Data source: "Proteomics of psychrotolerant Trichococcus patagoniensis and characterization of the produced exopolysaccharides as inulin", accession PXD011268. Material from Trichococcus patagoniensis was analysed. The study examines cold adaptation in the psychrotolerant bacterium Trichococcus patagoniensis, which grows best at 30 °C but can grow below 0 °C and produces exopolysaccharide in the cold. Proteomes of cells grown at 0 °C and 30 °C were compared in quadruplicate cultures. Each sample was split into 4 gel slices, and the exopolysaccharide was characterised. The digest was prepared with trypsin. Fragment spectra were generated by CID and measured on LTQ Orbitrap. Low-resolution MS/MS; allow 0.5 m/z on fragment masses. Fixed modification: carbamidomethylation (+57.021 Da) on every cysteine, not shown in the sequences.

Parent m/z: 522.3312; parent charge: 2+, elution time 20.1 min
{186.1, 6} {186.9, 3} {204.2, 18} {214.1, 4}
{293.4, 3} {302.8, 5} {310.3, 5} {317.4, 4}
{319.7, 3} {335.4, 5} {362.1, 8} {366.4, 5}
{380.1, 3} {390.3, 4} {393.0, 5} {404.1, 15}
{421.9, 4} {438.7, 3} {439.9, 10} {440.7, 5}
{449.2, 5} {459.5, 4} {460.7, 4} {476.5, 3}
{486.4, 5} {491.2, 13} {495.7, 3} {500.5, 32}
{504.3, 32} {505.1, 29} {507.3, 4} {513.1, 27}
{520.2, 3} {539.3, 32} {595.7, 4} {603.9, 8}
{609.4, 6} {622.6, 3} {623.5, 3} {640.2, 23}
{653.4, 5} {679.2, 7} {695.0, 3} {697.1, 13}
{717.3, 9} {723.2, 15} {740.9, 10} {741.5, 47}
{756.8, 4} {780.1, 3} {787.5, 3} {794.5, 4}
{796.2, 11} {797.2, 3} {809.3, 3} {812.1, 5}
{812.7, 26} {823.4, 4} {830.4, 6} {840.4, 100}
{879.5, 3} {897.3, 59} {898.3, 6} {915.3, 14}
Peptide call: GRLLVTTVGK
Reliability: 99%
Elemental formula: C46H86N14O13 | Theoretical neutral mass: 1042.6499 Da | Bond coverage: 7 of 9 | Measured neutral mass: 1042.648 Da | Order taken from the database: G1-R2, L4-V5
Annotated peaks: y2 (204.2), b2 (214.1), y4 (404.1), p-H2O^2 (513.1), b5 (539.3), b6 (640.2), y7 (717.3), b7-H2O (723.2), b7 (741.5), b8-NH3 (823.4), y8 (830.4), b8 (840.4), b9-H2O (879.5), b9 (897.3), b9 M+1 (898.3)